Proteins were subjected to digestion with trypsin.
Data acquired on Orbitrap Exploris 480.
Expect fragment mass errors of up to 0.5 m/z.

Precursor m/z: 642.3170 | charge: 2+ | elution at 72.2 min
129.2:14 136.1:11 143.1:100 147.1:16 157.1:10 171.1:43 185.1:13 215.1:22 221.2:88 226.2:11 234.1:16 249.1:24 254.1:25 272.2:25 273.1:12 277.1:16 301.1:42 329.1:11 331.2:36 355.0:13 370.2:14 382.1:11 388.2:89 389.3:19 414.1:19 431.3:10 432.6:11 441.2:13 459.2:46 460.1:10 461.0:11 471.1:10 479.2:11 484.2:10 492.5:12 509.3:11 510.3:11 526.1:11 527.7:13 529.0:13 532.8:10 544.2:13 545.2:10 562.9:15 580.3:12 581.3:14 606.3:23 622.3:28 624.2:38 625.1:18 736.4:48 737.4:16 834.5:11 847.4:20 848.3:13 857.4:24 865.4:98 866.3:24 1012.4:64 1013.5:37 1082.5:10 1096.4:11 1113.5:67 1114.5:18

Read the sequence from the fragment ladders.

Neutral precursor mass: 1282.619 Da, from m/z 642.3170 at charge 2+.

y ions: C-terminus first, starting mass water plus a proton (19.018):
y1 147.1: +128.1 = K/Q
y2 234.1: +87.0 = S
y3 331.2: +97.1 = P
y4 388.2: +57.0 = G
y5 459.2: +71.0 = A
y6 622.3: +163.1 = Y
y7 736.4: +114.1 = N
y8 865.4: +129.0 = E
y9 1012.4: +147.0 = F
y10 1113.5: +101.1 = T
From the final y ion to the whole peptide (MH+): 170.1 = a gap, perhaps A + V, or G + L/I

b series | from N-terminus | start H+ (1.007):
b2 171.1: +170.1 = a gap, perhaps A + V, or G + L/I
b3 272.2: +101.1 = T

Sequence with mass gaps: [gap 170.1]TFENYAGPS(K/Q).

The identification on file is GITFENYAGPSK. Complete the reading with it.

- GI: calculated 170.106, observed 170.1
Peptide mass: 1282.619 Da (calculated).

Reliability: 99%
Ions assigned: [(147.1, "y1"), (234.1, "y2"), (331.2, "y3"), (388.2, "y4"), (459.2, "y5"), (622.3, "y6"), (736.4, "y7"), (865.4, "y8"), (1012.4, "y9"), (1113.5, "y10"), (171.1, "b2"), (272.2, "b3"), (129.2, "y1-H2O"), (370.2, "y4-H2O"), (441.2, "y5-H2O"), (254.1, "b3-H2O"), (143.1, "a2"), (136.1, "Y immonium"), (389.3, "y4 iso1"), (460.1, "y5 iso1"), (737.4, "y7 iso1"), (866.3, "y8 iso1"), (1013.5, "y9 iso1"), (1114.5, "y10 iso1")]